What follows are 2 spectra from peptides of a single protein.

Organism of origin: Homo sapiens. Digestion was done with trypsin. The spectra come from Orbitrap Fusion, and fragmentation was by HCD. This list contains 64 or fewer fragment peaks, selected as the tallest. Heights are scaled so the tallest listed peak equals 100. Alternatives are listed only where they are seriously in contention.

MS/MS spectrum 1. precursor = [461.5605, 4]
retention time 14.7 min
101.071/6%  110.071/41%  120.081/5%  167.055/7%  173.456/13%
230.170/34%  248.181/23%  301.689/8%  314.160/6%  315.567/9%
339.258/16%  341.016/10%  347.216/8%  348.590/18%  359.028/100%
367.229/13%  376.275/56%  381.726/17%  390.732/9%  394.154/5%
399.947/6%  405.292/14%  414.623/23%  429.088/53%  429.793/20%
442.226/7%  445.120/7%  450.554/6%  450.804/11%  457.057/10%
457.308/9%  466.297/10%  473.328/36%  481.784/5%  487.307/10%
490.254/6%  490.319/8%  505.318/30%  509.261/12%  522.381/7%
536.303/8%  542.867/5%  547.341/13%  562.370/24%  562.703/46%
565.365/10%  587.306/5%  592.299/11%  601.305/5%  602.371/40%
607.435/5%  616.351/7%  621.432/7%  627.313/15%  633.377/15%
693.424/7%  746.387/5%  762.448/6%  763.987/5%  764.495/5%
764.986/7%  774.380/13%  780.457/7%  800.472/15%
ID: [TMT6plex]-K[TMT6plex]K[TMT6plex]VPTPEK[TMT6plex], confident, 98%
Fragment matches:
101.071/6%[?]  110.071/41%[?]  120.081/5%[?]  167.055/7%[?]  173.456/13%[?]
230.170/34%[tag ion]  248.181/23%[?]  301.689/8%[y(3)^2]  314.160/6%[?]  315.567/9%[b(2)^3]
339.258/16%[?]  341.016/10%[?]  347.216/8%[?]  348.590/18%[b(3)^3]  359.028/100%[?]
367.229/13%[?]  376.275/56%[y(1)]  381.726/17%[?]  390.732/9%[?]  394.154/5%[?]
399.947/6%[?]  405.292/14%[?]  414.623/23%[b(5)^3]  429.088/53%[?]  429.793/20%[?]
442.226/7%[?]  445.120/7%[?]  450.554/6%[?]  450.804/11%[?]  457.057/10%[parent-18^4]
457.308/9%[parent-17^4]  466.297/10%[?]  473.328/36%[?]  481.784/5%[?]  487.307/10%[y(2)-18]
490.254/6%[?]  490.319/8%[?]  505.318/30%[y(2)]  509.261/12%[?]  522.381/7%[b(3)^2]
536.303/8%[?]  542.867/5%[?]  547.341/13%[?]  562.370/24%[?]  562.703/46%[?]
565.365/10%[?]  587.306/5%[?]  592.299/11%[?]  601.305/5%[?]  602.371/40%[y(3)]
607.435/5%[?]  616.351/7%[?]  621.432/7%[b(5)^2]  627.313/15%[?]  633.377/15%[?]
693.424/7%[?]  746.387/5%[?]  762.448/6%[?]  763.987/5%[?]  764.495/5%[?]
764.986/7%[?]  774.380/13%[?]  780.457/7%[?]  800.472/15%[y(5)]
Likely also present: [TMT6plex]-HVVQSISTQQEK[TMT6plex], charge 4, m/z 461.27; its peaks: 466.297: b(2), 565.365: b(3), 633.377: y(3), 693.424: b(4), 780.457: b(5)

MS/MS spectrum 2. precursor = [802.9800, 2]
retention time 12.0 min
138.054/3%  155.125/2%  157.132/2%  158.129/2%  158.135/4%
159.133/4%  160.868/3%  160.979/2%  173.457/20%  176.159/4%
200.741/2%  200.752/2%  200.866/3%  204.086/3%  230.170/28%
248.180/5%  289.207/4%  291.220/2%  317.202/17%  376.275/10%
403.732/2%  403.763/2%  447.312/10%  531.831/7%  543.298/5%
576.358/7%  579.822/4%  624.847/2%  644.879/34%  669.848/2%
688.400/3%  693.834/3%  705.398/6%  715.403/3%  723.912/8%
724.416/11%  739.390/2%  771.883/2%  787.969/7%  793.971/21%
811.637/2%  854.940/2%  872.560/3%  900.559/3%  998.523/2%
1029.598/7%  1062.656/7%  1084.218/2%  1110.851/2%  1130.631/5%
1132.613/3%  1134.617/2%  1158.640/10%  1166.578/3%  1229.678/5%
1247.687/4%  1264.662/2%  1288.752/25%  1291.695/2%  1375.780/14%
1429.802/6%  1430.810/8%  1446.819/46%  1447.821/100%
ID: [TMT6plex]-SPEK[TMT6plex]EEAK[TMT6plex], confident, 99%
Fragment matches:
138.054/3%[?]  155.125/2%[?]  157.132/2%[?]  158.129/2%[?]  158.135/4%[?]
159.133/4%[?]  160.868/3%[?]  160.979/2%[?]  173.457/20%[?]  176.159/4%[?]
200.741/2%[?]  200.752/2%[?]  200.866/3%[?]  204.086/3%[?]  230.170/28%[tag ion]
248.180/5%[?]  289.207/4%[a(1)]  291.220/2%[?]  317.202/17%[b(1)]  376.275/10%[y(1)]
403.732/2%[?]  403.763/2%[?]  447.312/10%[y(2)]  531.831/7%[y(5)^2]  543.298/5%[b(3)]
576.358/7%[y(3)]  579.822/4%[b(6)^2]  624.847/2%[?]  644.879/34%[y(7)^2]  669.848/2%[?]
688.400/3%[?]  693.834/3%[?]  705.398/6%[y(4)]  715.403/3%[?]  723.912/8%[?]
724.416/11%[?]  739.390/2%[?]  771.883/2%[?]  787.969/7%[?]  793.971/21%[parent-18^2]
811.637/2%[?]  854.940/2%[?]  872.560/3%[a(4)]  900.559/3%[b(4)]  998.523/2%[?]
1029.598/7%[b(5)]  1062.656/7%[y(5)]  1084.218/2%[?]  1110.851/2%[?]  1130.631/5%[?]
1132.613/3%[?]  1134.617/2%[?]  1158.640/10%[b(6)]  1166.578/3%[?]  1229.678/5%[b(7)]
1247.687/4%[?]  1264.662/2%[?]  1288.752/25%[y(7)]  1291.695/2%[?]  1375.780/14%[?]
1429.802/6%[?]  1430.810/8%[?]  1446.819/46%[?]  1447.821/100%[?]

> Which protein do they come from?
Neurofilament heavy polypeptide (NEFH, P12036).

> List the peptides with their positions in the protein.
SPEKEEAK (532-539), KKVPTPEK (901-908).

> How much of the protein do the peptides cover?
2% of the sequence (16 out of 1020 residues).